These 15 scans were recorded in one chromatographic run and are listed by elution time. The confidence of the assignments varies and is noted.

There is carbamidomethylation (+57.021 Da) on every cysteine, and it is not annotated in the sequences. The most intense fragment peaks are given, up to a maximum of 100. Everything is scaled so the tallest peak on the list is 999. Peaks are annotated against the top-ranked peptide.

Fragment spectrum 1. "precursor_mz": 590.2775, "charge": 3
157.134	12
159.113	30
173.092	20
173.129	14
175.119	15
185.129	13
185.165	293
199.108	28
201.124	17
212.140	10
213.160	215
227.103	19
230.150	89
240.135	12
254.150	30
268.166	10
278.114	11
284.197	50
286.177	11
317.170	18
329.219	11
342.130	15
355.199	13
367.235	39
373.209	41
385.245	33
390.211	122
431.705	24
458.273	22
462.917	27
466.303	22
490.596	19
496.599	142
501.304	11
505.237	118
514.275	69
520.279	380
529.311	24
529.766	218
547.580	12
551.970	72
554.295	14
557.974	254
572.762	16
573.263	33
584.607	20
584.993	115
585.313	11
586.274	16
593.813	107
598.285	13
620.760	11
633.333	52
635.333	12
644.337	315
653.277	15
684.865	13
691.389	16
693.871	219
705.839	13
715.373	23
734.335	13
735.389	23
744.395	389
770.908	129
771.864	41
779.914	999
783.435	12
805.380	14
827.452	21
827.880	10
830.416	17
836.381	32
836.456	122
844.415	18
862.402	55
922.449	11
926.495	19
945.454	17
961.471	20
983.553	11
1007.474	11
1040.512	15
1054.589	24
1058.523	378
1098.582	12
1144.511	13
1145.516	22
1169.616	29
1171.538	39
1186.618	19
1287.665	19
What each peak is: 644.337 = y5, 771.864 = y12++, 1171.538 = y9, 836.381 = y13++, 199.108 = a2, 529.311 = y4, 584.607 = prec-NH3+++, 227.103 = b2, 830.416 = y6, 586.274 = y9++, 342.130 = b3, 705.839 = y11-NH3++, 598.285 = b5, 620.760 = b10++, 827.880 = y13-NH3++
Putative peptide: PEDQKPEDWDERPK (prob. 0.85); alternatively anything else (prob. 0.15)
PTMs: none | Bonds covered: 7 of 13

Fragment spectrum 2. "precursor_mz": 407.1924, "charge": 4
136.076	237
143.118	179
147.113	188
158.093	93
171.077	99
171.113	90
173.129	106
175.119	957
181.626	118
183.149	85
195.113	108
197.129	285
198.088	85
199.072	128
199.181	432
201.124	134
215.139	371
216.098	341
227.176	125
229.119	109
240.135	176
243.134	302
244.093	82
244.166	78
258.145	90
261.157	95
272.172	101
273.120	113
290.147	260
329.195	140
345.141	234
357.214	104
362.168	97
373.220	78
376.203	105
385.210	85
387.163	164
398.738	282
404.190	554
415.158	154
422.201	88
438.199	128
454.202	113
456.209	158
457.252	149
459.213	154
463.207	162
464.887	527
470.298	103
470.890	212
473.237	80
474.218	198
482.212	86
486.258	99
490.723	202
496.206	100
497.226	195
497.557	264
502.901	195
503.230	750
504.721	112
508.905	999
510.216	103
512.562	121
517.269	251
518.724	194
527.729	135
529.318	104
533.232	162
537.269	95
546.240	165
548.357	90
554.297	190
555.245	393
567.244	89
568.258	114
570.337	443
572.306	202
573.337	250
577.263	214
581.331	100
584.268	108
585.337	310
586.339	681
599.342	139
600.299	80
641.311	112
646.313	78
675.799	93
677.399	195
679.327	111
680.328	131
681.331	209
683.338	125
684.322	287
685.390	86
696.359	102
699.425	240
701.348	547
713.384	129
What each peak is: nothing assigned
Putative peptide: no confident match

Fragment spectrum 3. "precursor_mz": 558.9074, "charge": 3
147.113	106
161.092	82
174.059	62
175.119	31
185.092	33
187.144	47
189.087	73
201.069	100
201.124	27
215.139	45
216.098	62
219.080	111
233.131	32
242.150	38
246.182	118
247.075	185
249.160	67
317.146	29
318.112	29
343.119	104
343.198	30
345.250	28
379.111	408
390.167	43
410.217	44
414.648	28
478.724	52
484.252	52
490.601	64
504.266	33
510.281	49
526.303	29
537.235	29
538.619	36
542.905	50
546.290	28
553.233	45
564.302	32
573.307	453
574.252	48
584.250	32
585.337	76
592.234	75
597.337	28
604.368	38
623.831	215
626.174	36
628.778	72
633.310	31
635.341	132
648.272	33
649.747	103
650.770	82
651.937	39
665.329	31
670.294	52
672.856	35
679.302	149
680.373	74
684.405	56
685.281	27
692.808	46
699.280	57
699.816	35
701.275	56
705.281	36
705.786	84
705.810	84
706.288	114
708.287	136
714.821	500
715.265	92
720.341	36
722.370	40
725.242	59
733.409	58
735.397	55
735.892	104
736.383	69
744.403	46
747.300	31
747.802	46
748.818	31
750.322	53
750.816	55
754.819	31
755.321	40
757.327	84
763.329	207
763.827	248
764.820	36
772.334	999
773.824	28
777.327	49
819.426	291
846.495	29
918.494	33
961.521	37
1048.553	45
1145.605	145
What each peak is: 772.334 = y14++, 714.821 = y13++, 819.426 = y7, 763.827 = y14-NH3++, 763.329 = y14-H2O++, 247.075 = b2, 679.302 = y12++, 635.341 = y5, 246.182 = y2, 219.080 = a2, 147.113 = y1, 705.810 = y13-H2O++, 628.778 = y11++, 670.294 = y12-H2O++, 574.252 = internal-PSPYE, 553.233 = prec-NH3+++, 410.217 = y7++, 390.167 = internal-PYE, 722.370 = y6, 185.092 = internal-PS, 918.494 = y8, 584.250 = y10-H2O++, 318.112 = b3
Putative peptide: MDATANDVPSPYEVK and a calcium ion in place of two protons (+37.947 Da), position not fixed by the fragments (prob. 0.90)

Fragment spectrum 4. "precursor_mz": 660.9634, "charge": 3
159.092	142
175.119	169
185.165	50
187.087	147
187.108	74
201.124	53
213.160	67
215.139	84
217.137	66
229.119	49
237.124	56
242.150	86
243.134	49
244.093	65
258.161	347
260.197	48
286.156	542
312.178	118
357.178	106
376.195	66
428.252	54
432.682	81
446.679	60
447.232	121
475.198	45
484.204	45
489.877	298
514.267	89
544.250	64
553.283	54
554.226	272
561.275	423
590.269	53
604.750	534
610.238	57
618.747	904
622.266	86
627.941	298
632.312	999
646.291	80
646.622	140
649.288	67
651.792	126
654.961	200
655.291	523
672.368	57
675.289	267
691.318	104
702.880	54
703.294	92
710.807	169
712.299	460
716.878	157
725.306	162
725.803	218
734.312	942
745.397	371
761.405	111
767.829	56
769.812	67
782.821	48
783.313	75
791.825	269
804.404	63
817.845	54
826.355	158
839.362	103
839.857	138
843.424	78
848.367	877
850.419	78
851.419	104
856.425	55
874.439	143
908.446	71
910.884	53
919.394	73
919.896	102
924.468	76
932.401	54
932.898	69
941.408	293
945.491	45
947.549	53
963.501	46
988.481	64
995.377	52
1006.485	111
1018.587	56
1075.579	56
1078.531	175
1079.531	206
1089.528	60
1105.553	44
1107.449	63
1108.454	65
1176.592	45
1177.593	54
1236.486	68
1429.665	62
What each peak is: 632.312 = y6, 734.312 = y13++, 848.367 = y15++, 286.156 = b2, 655.291 = prec-NH3+++, 561.275 = y5, 745.397 = y7, 258.161 = a2, 627.941 = y16+++, 941.408 = y16++, 791.825 = y14++, 725.803 = y13-NH3++, 654.961 = prec-H2O+++, 175.119 = y1, 725.306 = y13-H2O++, 874.439 = y8, 159.092 = imm W, 839.857 = y15-NH3++, 447.232 = y4, 357.178 = internal-NEI, 839.362 = y15-H2O++, 514.267 = b4, 215.139 = internal-EI-CO, 783.313 = y14-NH3++, 932.898 = y16-NH3++, 1236.486 = b10, 376.195 = y3, 244.093 = internal-NE, 1108.454 = b9 iso1, 988.481 = y9, 544.250 = y5-NH3, 1107.449 = b9, 1089.528 = y10, 856.425 = y8-H2O, 932.401 = y16-H2O++, 201.124 = internal-LD-CO, 243.134 = internal-EI, 229.119 = internal-LD, 782.821 = y14-H2O++
Putative peptide: VWLDPNETNEIANANSR and a calcium ion in place of two protons (+37.947 Da), position not fixed by the fragments (prob. 0.90)

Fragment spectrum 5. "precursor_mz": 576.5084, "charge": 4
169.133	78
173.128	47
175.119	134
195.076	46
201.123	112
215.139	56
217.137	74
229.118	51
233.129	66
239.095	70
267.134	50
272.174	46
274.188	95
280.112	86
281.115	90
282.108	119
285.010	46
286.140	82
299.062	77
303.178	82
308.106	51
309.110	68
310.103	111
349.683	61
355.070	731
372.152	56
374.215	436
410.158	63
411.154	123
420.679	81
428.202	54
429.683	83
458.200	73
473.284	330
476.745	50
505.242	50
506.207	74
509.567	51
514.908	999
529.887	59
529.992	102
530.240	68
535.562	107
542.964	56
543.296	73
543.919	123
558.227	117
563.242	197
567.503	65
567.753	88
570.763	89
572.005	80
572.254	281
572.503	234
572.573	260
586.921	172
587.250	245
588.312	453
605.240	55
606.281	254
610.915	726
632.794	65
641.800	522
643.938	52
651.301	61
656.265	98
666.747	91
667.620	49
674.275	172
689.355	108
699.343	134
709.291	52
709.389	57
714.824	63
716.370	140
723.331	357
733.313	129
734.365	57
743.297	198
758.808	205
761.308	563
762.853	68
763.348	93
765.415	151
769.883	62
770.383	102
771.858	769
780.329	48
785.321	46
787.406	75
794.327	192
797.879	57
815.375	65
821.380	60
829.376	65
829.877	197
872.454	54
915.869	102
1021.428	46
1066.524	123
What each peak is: nothing assigned
Putative peptide: no reliable match

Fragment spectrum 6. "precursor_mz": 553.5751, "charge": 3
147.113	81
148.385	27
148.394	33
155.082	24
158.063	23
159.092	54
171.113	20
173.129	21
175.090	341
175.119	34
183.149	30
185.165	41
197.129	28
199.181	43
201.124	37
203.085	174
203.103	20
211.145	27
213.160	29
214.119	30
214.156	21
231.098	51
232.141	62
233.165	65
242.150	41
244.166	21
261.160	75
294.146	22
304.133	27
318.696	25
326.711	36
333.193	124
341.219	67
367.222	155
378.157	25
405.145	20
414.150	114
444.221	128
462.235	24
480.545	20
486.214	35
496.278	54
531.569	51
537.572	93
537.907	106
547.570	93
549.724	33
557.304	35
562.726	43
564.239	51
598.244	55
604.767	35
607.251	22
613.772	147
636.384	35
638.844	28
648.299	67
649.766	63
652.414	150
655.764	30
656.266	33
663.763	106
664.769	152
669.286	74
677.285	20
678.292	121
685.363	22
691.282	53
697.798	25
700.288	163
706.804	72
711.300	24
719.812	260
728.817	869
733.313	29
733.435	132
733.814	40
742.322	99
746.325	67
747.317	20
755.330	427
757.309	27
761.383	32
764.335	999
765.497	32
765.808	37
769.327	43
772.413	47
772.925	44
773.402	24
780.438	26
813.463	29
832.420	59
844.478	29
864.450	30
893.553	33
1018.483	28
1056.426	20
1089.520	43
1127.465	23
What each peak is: 764.335 = y14++, 728.817 = y13++, 755.330 = y14-H2O++, 175.090 = a2, 719.812 = y13-H2O++, 203.085 = b2, 613.772 = y11++, 444.221 = y3-H2O, 333.193 = y2, 678.292 = y12++, 547.570 = prec-H2O+++, 147.113 = y1, 669.286 = y12-H2O++, 648.299 = y5, 832.420 = y7, 159.092 = imm W, 564.239 = y10++, 231.098 = internal-TE, 242.150 = internal-VAA, 604.767 = y11-H2O++, 486.214 = y13+++, 761.383 = y6, 304.133 = b3, 462.235 = y3, 1127.465 = y10, 203.103 = internal-TE-CO, 1056.426 = y9, 171.113 = internal-VA
Putative peptide: MATEVAADALGEEWK with a calcium ion in place of two protons (+37.947 Da) (unlocalised) (prob. 0.90)

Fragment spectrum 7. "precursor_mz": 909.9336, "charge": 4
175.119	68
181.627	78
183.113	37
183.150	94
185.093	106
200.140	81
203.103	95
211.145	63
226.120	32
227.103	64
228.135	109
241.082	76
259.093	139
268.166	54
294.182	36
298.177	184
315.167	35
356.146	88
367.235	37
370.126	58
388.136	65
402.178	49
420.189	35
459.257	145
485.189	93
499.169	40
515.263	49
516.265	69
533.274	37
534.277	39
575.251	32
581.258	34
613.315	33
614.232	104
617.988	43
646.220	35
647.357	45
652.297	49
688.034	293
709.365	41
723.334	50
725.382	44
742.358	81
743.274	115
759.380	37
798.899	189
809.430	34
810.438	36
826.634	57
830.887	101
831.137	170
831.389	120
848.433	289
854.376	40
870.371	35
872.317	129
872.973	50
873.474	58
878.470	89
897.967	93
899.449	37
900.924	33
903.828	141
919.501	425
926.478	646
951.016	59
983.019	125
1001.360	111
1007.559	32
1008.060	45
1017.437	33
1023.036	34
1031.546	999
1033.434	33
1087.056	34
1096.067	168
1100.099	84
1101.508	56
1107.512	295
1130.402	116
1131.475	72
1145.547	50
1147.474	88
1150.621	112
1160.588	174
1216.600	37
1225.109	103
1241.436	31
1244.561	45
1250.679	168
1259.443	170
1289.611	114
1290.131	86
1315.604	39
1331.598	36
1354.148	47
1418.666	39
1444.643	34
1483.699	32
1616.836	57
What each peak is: 1031.546 = y18++, 926.478 = y16++, 1107.512 = y28+++, 688.034 = y18+++, 848.433 = y14++, 798.899 = y13++, 298.177 = b3-H2O, 1160.588 = y20++, 831.137 = y28++++ iso1, 1096.067 = y19++, 259.093 = internal-EE, 983.019 = y17++, 831.389 = y28++++ iso2, 743.274 = internal-PEEEEE, 185.093 = b2-H2O, 614.232 = internal-PEEEE, 1225.109 = y21++, 830.887 = y28++++, 203.103 = b2, 183.150 = internal-IP-CO, 485.189 = internal-PEEE, 897.967 = y15++, 356.146 = internal-PEE, 742.358 = y12++, 241.082 = internal-EE-H2O, 175.119 = y1, 388.136 = internal-EEE, 227.103 = internal-PE, 211.145 = internal-IP, 370.126 = internal-EEE-H2O, 268.166 = internal-PIG, 1354.148 = y23++, 617.988 = y16+++, 1418.666 = y24++, 1216.600 = y21-NH3++, 367.235 = internal-PIGV, 1087.056 = y19-H2O++, 1023.036 = y18-NH3++, 613.315 = y10++, 226.120 = internal-GAP, 1483.699 = y12
Putative peptide: TTIPEEEEEEEEEPIGVVIEEERFHQQGAPR selected as M+1 (prob. 0.99)
PTMs: none | Bonds covered: 16 of 30

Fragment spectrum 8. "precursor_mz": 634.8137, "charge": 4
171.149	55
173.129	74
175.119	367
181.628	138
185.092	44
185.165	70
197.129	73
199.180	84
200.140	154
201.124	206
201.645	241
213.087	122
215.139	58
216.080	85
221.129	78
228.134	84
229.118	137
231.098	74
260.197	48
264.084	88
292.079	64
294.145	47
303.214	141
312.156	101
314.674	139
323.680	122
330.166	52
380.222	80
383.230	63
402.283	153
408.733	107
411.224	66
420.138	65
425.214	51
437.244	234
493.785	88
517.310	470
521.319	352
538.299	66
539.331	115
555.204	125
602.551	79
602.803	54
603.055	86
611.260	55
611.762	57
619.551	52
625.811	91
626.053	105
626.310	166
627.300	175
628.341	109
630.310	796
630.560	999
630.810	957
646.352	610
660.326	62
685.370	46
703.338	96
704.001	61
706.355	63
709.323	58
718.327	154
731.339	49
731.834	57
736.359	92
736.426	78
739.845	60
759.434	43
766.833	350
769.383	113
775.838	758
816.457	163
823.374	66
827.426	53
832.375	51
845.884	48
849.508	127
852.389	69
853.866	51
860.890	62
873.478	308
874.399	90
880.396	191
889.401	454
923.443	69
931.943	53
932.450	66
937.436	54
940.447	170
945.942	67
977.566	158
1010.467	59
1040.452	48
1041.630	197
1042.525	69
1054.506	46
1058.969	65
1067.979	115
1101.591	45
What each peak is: 630.560 = prec-NH3++++, 630.810 = prec-NH3++++ iso1, 630.310 = prec-H2O++++, 646.352 = y5, 517.310 = y4, 175.119 = y1, 873.478 = y8, 201.645 = y3++, 437.244 = y8++, 201.124 = internal-TV, 627.300 = y16+++, 940.447 = y16++, 816.457 = y7, 200.140 = internal-QV-CO, 402.283 = y3, 303.214 = y2, 314.674 = y5-H2O++, 229.118 = internal-VE, 213.087 = b2-H2O, 323.680 = y5++, 769.383 = y20+++, 628.341 = y5-H2O, 408.733 = y7++, 312.156 = b3-H2O, 703.338 = y18+++, 736.359 = y19+++, 493.785 = y9++, 603.055 = y21++++ iso2, 228.134 = internal-QV, 380.222 = y6++, 602.551 = y21++++, 231.098 = b2, 173.129 = internal-TV-CO, 197.129 = internal-VP, 932.450 = y16-NH3++ iso1, 411.224 = b4-H2O, 660.326 = y17+++, 602.803 = y21++++ iso1, 931.943 = y16-NH3++, 330.166 = b3, 1054.506 = y18++, 1101.591 = y10, 759.434 = y6
Putative peptide: ETVVEVPQVTWEDIGGLEDVKR and a calcium ion in place of two protons (+37.947 Da), position not fixed by the fragments (prob. 0.90)

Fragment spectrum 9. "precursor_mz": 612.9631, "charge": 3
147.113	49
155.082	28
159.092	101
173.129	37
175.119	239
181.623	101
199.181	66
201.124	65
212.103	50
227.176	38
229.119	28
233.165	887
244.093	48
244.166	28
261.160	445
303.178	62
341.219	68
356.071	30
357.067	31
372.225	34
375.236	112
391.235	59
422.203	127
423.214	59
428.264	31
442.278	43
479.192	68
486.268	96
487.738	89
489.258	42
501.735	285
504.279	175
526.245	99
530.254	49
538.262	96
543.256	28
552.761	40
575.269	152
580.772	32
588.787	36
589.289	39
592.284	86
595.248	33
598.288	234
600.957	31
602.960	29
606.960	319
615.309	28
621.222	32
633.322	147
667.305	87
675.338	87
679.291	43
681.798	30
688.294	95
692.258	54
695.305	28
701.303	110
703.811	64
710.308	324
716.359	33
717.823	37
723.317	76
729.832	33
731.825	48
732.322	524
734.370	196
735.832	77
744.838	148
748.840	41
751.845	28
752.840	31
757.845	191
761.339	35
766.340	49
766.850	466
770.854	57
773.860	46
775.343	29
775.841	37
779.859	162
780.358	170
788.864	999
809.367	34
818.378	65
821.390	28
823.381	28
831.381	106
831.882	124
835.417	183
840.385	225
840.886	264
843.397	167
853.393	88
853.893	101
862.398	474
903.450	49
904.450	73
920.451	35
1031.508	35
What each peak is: 788.864 = y14++, 233.165 = a2, 732.322 = y13++, 862.398 = y15++, 261.160 = b2, 606.960 = prec-H2O+++, 175.119 = y1, 734.370 = y6, 835.417 = y7, 504.279 = y4, 780.358 = y14-NH3++, 779.859 = y14-H2O++, 575.269 = y15+++, 633.322 = y5, 375.236 = y3, 853.893 = y15-H2O++ iso1, 526.245 = y14+++, 486.268 = y4-H2O, 853.393 = y15-H2O++, 723.317 = y13-H2O++, 341.219 = internal-IGGL, 201.124 = internal-LS, 703.811 = y12++, 173.129 = internal-LS-CO, 716.359 = y6-H2O, 615.309 = y5-H2O
Putative peptide: LFIGGLSFETTEESLR plus a calcium ion in place of two protons (+37.947 Da), site not determined (prob. 0.90)

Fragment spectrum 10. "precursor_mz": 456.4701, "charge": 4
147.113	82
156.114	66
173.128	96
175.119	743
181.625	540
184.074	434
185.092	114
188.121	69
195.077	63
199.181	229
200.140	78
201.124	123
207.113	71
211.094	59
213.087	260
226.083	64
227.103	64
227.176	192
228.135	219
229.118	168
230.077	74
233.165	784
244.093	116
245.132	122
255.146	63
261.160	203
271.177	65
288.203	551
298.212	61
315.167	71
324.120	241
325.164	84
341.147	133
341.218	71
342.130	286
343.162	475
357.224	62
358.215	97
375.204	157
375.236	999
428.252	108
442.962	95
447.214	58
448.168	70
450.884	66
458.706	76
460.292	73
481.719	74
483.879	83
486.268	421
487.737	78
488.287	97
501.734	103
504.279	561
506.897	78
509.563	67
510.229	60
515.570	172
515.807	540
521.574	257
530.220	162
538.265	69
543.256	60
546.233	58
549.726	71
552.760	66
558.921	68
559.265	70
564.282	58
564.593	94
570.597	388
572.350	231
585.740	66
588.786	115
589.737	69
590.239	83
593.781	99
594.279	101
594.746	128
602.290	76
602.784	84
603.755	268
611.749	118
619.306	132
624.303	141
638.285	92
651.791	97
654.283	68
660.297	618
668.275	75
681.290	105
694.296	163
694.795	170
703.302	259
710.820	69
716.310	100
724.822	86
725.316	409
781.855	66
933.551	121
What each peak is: 375.236 = y3, 233.165 = a2, 175.119 = y1, 504.279 = y4, 288.203 = y2, 486.268 = y4-H2O, 725.316 = y13++, 228.135 = internal-IGG, 261.160 = b2, 375.204 = internal-FIGG, 619.306 = y5, 611.749 = y10++, 716.310 = y13-H2O++, 488.287 = b5, 460.292 = a5, 341.218 = internal-IGGL, 315.167 = internal-GGLS, 188.121 = y3++, 781.855 = y14++, 271.177 = y2-NH3, 357.224 = y3-H2O
Putative peptide: LFIGGLSFETTDESLR with a calcium ion in place of two protons (+37.947 Da); the site is not settled (prob. 0.90)

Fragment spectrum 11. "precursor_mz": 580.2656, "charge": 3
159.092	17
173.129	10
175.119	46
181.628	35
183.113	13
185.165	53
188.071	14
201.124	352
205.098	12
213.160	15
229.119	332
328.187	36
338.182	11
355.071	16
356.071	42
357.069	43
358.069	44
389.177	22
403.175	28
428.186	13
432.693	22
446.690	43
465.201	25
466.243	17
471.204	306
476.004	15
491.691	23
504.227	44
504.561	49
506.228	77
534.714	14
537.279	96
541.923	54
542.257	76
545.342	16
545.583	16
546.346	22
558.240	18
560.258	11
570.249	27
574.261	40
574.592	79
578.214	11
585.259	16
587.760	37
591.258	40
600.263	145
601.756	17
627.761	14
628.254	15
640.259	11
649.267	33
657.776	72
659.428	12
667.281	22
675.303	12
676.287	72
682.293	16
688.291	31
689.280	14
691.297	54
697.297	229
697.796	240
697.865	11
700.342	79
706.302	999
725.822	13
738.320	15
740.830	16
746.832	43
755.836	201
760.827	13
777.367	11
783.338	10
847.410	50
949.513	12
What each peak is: 706.302 = y11++, 201.124 = a2, 229.119 = b2, 471.204 = y11+++, 697.796 = y11-H2O++ iso1, 697.297 = y11-H2O++, 755.836 = y12++, 537.279 = y4, 700.342 = y5, 574.592 = prec-NH3+++, 542.257 = y13+++ iso1, 657.776 = y10++, 691.297 = b6, 541.923 = y13+++, 185.165 = internal-LV-CO, 847.410 = y6, 504.561 = y12+++ iso1, 175.119 = y1, 504.227 = y12+++, 746.832 = y12-H2O++, 574.261 = prec-H2O+++, 328.187 = b3, 649.267 = y10-NH3++, 466.243 = y3, 213.160 = internal-LV, 578.214 = b5, 338.182 = y2
Putative peptide: DLVPDLSNFYAQYR with a calcium ion in place of two protons (+37.947 Da) (unlocalised) (prob. 0.90)

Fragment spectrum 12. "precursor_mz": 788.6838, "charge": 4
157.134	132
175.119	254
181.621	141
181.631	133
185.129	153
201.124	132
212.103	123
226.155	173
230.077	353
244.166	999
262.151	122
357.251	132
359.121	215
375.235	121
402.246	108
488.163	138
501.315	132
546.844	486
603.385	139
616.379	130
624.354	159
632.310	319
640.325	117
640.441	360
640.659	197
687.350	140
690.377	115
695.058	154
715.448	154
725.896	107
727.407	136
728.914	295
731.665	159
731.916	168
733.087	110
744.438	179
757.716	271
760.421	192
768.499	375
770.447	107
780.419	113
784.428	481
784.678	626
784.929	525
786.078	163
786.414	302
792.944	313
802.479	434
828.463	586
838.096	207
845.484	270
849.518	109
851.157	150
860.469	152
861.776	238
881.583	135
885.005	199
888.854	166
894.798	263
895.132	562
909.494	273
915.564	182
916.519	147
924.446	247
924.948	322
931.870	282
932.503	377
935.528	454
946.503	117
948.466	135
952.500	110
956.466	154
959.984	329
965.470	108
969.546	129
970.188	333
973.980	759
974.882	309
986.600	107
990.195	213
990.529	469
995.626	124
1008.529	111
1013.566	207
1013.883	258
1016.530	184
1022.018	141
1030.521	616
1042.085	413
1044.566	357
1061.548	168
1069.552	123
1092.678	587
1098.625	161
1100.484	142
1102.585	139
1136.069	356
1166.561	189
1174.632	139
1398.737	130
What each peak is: nothing assigned
Putative peptide: unknown

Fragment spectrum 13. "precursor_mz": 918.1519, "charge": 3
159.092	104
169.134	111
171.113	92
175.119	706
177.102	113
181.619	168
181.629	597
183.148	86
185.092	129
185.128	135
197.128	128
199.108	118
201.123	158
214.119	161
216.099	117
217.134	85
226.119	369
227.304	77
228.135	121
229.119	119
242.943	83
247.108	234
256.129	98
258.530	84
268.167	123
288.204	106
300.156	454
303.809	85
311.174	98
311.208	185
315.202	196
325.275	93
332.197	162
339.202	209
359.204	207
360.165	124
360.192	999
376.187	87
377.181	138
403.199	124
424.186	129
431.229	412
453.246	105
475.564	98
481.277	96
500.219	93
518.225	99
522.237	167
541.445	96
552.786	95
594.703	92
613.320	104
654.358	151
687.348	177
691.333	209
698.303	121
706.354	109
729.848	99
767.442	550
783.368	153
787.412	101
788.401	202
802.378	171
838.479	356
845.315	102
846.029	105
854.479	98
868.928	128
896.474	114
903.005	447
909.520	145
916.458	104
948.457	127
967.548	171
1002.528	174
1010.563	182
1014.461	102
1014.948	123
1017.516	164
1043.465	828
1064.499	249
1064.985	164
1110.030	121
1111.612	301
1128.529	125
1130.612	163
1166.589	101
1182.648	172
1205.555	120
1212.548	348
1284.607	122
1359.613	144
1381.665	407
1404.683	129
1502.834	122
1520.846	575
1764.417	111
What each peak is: 360.192 = b3, 1520.846 = y18, 767.442 = y9, 300.156 = internal-LAD, 903.005 = y22++, 431.229 = b4, 838.479 = y10, 1111.612 = y13, 247.108 = b2, 339.202 = internal-AAPV, 315.202 = y3, 1010.563 = y12, 1182.648 = y14, 332.197 = a3, 214.119 = internal-AAA, 201.123 = y2-NH3, 783.368 = b8-H2O, 654.358 = y16-NH3++, 909.520 = y11, 377.181 = internal-SAFA, 403.199 = internal-PSAF, 268.167 = internal-APV, 1502.834 = y18-H2O, 453.246 = internal-PAAAAA, 311.174 = internal-AAAP, 256.129 = internal-PSA
Putative peptide: (fo)-AFLADPSAFAAAAPVAAATTAAPAAAAAPAK (prob. 0.40); alternatively anything else (prob. 0.60)

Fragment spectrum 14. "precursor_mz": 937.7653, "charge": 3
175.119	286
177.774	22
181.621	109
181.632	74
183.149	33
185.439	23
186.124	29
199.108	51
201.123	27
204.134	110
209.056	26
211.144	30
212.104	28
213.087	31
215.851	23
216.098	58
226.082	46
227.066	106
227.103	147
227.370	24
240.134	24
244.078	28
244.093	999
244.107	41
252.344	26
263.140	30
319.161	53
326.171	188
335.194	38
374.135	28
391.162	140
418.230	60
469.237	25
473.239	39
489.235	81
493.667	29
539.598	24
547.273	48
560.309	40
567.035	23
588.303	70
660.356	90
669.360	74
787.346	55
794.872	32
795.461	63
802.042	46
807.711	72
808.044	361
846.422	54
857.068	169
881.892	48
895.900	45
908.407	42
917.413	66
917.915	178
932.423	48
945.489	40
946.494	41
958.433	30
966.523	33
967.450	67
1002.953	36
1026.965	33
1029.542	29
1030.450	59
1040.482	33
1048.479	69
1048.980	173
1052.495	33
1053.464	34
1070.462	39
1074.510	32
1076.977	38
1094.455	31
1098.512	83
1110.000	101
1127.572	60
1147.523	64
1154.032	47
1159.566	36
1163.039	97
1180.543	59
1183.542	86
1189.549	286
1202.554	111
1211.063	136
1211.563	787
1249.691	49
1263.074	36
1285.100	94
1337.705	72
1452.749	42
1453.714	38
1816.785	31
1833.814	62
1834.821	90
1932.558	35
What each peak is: 244.093 = b2, 326.171 = internal-PEV, 391.162 = b3, 1211.063 = y21++, 1202.554 = y21-NH3++, 204.134 = y2, 227.066 = b2-NH3, 660.356 = y6, 1834.821 = y16 iso1, 489.235 = internal-PEVY, 807.711 = y21+++, 588.303 = internal-PEVYV, 1048.479 = y18++, 917.413 = y16++, 1833.814 = y16, 418.230 = y4, 216.098 = a2, 846.422 = y8, 319.161 = y3, 547.273 = y5, 1154.032 = y20-NH3++, 226.082 = b2-H2O, 908.407 = y16-H2O++, 946.494 = y9 iso1, 945.489 = y9, 473.239 = internal-FPEV, 1816.785 = y16-NH3, 958.433 = y17-NH3++, 186.124 = y2-H2O, 374.135 = b3-NH3
Putative peptide: DQFPEVYVPTVFENYVADIEVDGK with a calcium ion in place of two protons (+37.947 Da) (unlocalised) (prob. 0.40); alternatively anything else (prob. 0.60)

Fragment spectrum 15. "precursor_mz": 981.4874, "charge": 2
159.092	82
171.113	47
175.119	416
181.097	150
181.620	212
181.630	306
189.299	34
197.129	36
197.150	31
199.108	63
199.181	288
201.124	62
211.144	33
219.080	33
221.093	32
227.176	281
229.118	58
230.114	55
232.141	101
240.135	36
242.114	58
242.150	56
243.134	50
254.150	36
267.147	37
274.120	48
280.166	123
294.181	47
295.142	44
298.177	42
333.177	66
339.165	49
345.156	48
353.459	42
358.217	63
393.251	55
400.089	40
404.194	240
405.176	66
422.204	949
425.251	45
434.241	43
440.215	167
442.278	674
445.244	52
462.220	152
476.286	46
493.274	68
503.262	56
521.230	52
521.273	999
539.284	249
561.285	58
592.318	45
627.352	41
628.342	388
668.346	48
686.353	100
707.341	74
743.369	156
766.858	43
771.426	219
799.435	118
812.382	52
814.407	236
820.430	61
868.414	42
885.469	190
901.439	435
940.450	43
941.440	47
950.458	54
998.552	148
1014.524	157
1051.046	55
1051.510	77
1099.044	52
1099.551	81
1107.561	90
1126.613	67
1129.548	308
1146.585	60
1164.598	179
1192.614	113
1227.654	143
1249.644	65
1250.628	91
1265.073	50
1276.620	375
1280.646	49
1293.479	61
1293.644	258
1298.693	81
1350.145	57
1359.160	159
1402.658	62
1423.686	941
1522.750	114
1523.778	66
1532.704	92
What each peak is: 521.273 = b5-H2O, 422.204 = b4-H2O, 1423.686 = y13, 442.278 = y4, 901.439 = y9, 175.119 = y1, 628.342 = y6, 1276.620 = y12, 1129.548 = y11, 539.284 = b5, 814.407 = y8, 440.215 = b4, 1014.524 = y10, 743.369 = y7, 181.097 = internal-PT-H2O, 280.166 = internal-PTV-H2O, 1522.750 = y14, 232.141 = y2, 686.353 = b6, 707.341 = internal-PTVFFD, 199.108 = internal-PT, 201.124 = internal-TV, 229.118 = internal-DI, 242.114 = b2, 445.244 = internal-PTVF, 339.165 = b3, 668.346 = b6-H2O, 171.113 = internal-LG, 592.318 = internal-PTVFF, 425.251 = y4-NH3, 295.142 = internal-FF, 298.177 = internal-PTV, 267.147 = internal-FF-CO, 211.144 = internal-PL
Putative peptide: (fo)-VNPTVFFDISADGEPLGR (prob. 0.90)
PTMs: formylation on the N-terminus | Bonds covered: 14 of 17

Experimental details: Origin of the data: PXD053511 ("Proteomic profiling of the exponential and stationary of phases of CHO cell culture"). The sample under study is from Cricetulus griseus. Conditions of this sample: strain: CHO-K1GS (non-antibody producing); material: cell pellet; medium: CD FortiCHO with 4 mM L-glutamine; treatment: cycloheximide before harvest; dose: 100 µg/ml for 5 min; time: 96 h (exponential phase). The sample was digested using trypsin. MS/MS on Orbitrap Eclipse, fragmentation by HCD.